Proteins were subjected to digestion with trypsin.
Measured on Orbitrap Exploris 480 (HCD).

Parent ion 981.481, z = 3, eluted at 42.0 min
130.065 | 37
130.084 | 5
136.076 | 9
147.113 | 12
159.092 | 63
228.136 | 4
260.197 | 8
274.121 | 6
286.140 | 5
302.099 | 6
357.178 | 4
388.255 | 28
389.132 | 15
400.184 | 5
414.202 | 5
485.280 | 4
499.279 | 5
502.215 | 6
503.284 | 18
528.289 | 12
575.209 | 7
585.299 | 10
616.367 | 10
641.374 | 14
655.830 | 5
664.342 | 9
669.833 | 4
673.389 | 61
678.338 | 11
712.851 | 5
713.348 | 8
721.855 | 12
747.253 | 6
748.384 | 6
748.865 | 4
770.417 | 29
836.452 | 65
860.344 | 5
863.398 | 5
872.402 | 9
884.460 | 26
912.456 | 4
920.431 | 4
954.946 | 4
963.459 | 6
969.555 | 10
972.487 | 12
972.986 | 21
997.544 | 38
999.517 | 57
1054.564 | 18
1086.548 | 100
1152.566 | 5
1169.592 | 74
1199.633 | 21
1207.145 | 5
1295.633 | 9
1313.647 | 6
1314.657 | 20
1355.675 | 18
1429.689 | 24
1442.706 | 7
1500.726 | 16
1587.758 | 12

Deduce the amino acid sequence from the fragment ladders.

Precursor m/z 981.481 at 3+ works out to 2941.421 Da neutral mass.

Start at 19.018 (water plus a proton) and follow the y series from the C-terminus:
y1 147.113: +128.095 = K
y2 260.197: +113.084 = L/I
y? 388.255: +128.058 = a mass that would fit Q, or A + G
y? 503.284: +115.029 = D
y? 616.367: +113.083 = L/I
y? 673.389: +57.022 = G
y? 836.452: +163.063 = Y
y? 999.517: +163.065 = Y
y? 1086.548: +87.031 = S
y? 1199.633: +113.085 = L/I
y? 1314.657: +115.024 = D
y? 1429.689: +115.032 = D
y? 1500.726: +71.037 = A
y? 1587.758: +87.032 = S
From the last y ion to the intact peptide (MH+): 1354.67 = residues left unassigned

With a proton (1.007) as the starting point, the b ladder from the N-terminus reads:
b? 528.289: +527.282 = residues left unassigned
b? 641.374: +113.085 = L/I
b? 770.417: +129.043 = E
b? 884.460: +114.043 = N
b? 997.544: +113.084 = L/I
b? 1054.564: +57.020 = G
b? 1169.592: +115.028 = D
b? 1355.675: +186.083 = W
b? 1442.706: +87.031 = S

That gives <gap 527.282>LENLGDWSADDLSYYGLD<gap 128.058>LK; these steps do not settle the rest. Each L may be isoleucine.

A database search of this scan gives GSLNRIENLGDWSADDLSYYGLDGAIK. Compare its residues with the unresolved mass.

- GSLNR: calculated 527.282, observed 527.282
- GA: calculated 128.059, observed 128.058
The whole peptide comes to 2941.409 Da, against 2941.421 measured.

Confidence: 99%
Fragment annotation: 147.113 (y1), 260.197 (y2), 388.255 (y4), 503.284 (y5), 616.367 (y6), 673.389 (y7), 836.452 (y8), 999.517 (y9), 1086.548 (y10), 1199.633 (y11), 1314.657 (y12), 1429.689 (y13), 1500.726 (y14), 1587.758 (y15), 528.289 (b5), 641.374 (b6), 770.417 (b7), 884.460 (b8), 997.544 (b9), 499.279 (b9²⁺), 1054.564 (b10), 1169.592 (b11), 585.299 (b11²⁺), 1355.675 (b12), 678.338 (b12²⁺), 1442.706 (b13), 721.855 (b13²⁺), 872.402 (b16²⁺), 130.084 (y1-NH3), 1152.566 (b11-NH3), 669.833 (b12-NH3²⁺), 712.851 (b13-H2O²⁺), 713.348 (b13-NH3²⁺), 748.865 (b14-NH3²⁺), 863.398 (b16-H2O²⁺), 920.431 (b17-NH3²⁺), 963.459 (b18-H2O²⁺), 969.555 (a9), 228.136 (internal-LN), 274.121 (internal-WS), 286.140 (internal-LGD), 302.099 (internal-ADD), 357.178 (internal-IEN), 389.132 (internal-SADD), 400.184 (internal-NLGD), 136.076 (Imm-Y), 159.092 (Imm-W)